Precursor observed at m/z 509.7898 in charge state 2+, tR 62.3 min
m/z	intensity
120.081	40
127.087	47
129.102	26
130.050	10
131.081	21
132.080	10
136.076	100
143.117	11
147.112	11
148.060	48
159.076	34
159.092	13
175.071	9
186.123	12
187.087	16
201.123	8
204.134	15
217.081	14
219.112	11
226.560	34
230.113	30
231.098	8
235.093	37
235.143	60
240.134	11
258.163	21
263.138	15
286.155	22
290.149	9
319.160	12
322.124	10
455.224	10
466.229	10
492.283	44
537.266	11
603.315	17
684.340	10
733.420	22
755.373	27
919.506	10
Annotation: 120.081 = immonium F; 129.102 = y1-18; 147.112 = y1; 159.092 = immonium W; 258.163 = a2; 286.155 = b2; 492.283 = y4; 603.315 = y5-17; 733.420 = y6; 919.506 = y7
Possible sequences:
#1 VWIQPTFK, probability 0.99
Mods: none
Calculated mass: 1017.5648 Da
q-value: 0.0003
From protein: Fibronectin type-III domain-containing protein (Ferpe_1845, H9UEF3)
Protein's organism: Fervidobacterium pennivorans
Order taken from the database: I3-Q4, P5-F7
Likely also present: YVAFAFDGK, charge 2, m/z 509.26; its peaks: 204.134 = y2; 263.138 = b2; 319.160 = y3; 466.229 = y4; 537.266 = y5; 684.340 = y6; 755.373 = y7

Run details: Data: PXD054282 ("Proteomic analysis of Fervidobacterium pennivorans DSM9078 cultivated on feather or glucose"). Sample source (organism): Fervidobacterium pennivorans DSM 9078. Sample details: strain: DSM 9078; genome: CP003260. The proteins had been digested by trypsin. Source instrument: Orbitrap Exploris 480.